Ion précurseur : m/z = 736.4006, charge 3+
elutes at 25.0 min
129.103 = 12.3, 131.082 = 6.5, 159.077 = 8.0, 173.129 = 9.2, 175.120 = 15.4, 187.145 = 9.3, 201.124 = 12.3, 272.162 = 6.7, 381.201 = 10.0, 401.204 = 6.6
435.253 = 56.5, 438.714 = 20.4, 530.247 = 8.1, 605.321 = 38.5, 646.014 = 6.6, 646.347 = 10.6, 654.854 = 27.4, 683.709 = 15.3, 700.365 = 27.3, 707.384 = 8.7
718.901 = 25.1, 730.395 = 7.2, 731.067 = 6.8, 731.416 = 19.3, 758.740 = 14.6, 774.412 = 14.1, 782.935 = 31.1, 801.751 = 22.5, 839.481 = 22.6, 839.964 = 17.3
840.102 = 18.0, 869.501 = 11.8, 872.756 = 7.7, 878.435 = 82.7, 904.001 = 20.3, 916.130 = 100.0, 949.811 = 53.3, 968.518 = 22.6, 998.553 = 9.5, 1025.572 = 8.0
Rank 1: SALEELQKVPQDPNRDVLR - 99%
Modifications: none | Precursor mass error: +4.2 ppm | Share of listed intensity explained: 45% | Bonds covered: 10 of 18 | Protein: Predicted nucleotide-binding protein, sugar kinase/HSP70/actin superfamily (SAMN02745219_03171, A0A1M6LKE8) | Residues whose order the peaks leave open: S1-A2, P10-D12, P13-L18
Peak assignments:
129.103 = 12.3 (?), 131.082 = 6.5 (a2), 159.077 = 8.0 (b2), 173.129 = 9.2 (?), 175.120 = 15.4 (y1), 187.145 = 9.3 (?), 201.124 = 12.3 (?), 272.162 = 6.7 (b3), 381.201 = 10.0 (?), 401.204 = 6.6 (b4)
435.253 = 56.5 (y7²⁺), 438.714 = 20.4 (?), 530.247 = 8.1 (b5), 605.321 = 38.5 (y10²⁺), 646.014 = 6.6 (y16³⁺), 646.347 = 10.6 (y11-NH3²⁺), 654.854 = 27.4 (y11²⁺), 683.709 = 15.3 (y17³⁺), 700.365 = 27.3 (?), 707.384 = 8.7 (?)
718.901 = 25.1 (y12²⁺), 730.395 = 7.2 (precursor-H2O³⁺), 731.067 = 6.8 (?), 731.416 = 19.3 (?), 758.740 = 14.6 (?), 774.412 = 14.1 (y13-NH3²⁺), 782.935 = 31.1 (y13²⁺), 801.751 = 22.5 (?), 839.481 = 22.6 (y14²⁺), 839.964 = 17.3 (?)
840.102 = 18.0 (?), 869.501 = 11.8 (y7), 872.756 = 7.7 (?), 878.435 = 82.7 (?), 904.001 = 20.3 (y15²⁺), 916.130 = 100.0 (?), 949.811 = 53.3 (?), 968.518 = 22.6 (y16²⁺), 998.553 = 9.5 (b9), 1025.572 = 8.0 (?)

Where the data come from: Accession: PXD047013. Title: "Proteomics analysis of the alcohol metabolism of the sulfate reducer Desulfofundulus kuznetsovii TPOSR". Sample organism: Desulfofundulus sp. TPOSR. Sample conditions: strain: TPOSR (DSM 110707); genome: GCF_011393055.1; material: cells; treatment: lactate (20 mM) as electron donor; time: mid-exponential phase. Protein cleavage by trypsin. Note that the data were acquired on Orbitrap Exploris 480 with HCD fragmentation.